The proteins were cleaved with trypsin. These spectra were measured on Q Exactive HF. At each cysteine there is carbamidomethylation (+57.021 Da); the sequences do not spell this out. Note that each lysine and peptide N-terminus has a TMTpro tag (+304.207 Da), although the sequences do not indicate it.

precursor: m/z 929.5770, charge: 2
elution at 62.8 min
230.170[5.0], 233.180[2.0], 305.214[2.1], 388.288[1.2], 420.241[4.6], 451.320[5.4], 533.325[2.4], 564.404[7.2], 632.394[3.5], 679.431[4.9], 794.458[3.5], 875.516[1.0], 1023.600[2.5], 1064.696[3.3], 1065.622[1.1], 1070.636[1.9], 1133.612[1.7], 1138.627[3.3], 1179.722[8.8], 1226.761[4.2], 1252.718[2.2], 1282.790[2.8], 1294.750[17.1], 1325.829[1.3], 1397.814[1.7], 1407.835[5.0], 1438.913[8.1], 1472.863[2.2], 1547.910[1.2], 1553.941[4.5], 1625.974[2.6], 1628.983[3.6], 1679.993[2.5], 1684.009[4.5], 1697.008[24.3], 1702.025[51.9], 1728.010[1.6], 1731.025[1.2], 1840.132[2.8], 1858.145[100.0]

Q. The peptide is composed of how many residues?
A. Residue count: 8.

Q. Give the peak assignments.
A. 451.320 -> y1 +K, 564.404 -> y2 +I, 679.431 -> y3 +D, 794.458 -> y4 +D, 1226.761 -> y5 +K, 1325.829 -> y6 +V, 1438.913 -> y7 +L, 420.241 -> b1 +D, 533.325 -> b2 +L, 632.394 -> b3 +V, 1064.696 -> b4 +K, 1179.722 -> b5 +D, 1294.750 -> b6 +D, 1407.835 -> b7 +I, 1858.145 -> precursor, 305.214 -> whole tag

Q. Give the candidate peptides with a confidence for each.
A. DLVKDDIK
Assignment confidence: 99%